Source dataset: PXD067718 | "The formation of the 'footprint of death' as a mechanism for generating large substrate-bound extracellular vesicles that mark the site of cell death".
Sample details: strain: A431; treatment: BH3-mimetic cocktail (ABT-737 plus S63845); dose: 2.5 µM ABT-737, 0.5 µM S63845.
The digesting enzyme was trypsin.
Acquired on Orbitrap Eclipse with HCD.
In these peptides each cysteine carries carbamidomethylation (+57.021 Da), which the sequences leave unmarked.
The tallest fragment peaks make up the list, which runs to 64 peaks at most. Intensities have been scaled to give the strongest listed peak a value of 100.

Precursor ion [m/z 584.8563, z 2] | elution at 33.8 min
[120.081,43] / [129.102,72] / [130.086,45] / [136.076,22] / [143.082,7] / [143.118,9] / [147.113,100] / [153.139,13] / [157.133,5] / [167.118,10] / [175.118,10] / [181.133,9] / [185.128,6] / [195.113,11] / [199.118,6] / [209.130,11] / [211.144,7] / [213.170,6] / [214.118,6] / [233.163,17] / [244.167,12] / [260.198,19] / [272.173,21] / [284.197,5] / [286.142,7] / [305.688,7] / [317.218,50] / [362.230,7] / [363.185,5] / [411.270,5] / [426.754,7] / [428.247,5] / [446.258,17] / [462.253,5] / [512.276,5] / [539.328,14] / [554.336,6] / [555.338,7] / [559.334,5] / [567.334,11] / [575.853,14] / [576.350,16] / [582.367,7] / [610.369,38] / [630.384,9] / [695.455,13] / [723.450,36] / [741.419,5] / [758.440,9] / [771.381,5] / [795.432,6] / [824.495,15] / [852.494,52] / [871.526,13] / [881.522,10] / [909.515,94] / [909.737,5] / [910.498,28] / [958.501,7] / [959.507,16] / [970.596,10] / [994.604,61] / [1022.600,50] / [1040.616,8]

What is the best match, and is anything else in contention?
1) (+42.01)-RVLQALEGLK (confidence 0.90)

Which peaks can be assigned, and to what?
129.102  y1-H2O
130.086  y1-NH3
147.113  y1
157.133  int AL-CO
185.128  int AL
199.118  b1
260.198  y2
305.688  b5++
317.218  y3
362.230  b6++
411.270  b3
426.754  b7++
428.247  y4-H2O
446.258  y4
539.328  b4
575.853  precursor-H2O++
576.350  precursor-NH3++
610.369  b5
630.384  y6
695.455  a6
723.450  b6
741.419  y7-NH3
758.440  y7
824.495  a7
852.494  b7
871.526  y8
881.522  a8
909.515  b8
970.596  y9
994.604  a9
1022.600  b9

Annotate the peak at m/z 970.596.
The ion at m/z 970.596 is y9, corresponding to the last 9 residues (VLQALEGLK), charge 1+.

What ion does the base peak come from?
m/z 147.113 is y1: the last residue (K), charge 1+.

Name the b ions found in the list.
b1, b3, b4, b5, b6, b7, b8 and b9.

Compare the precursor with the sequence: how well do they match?
Since the calculated m/z is 584.8561, the error works out to +0.4 ppm.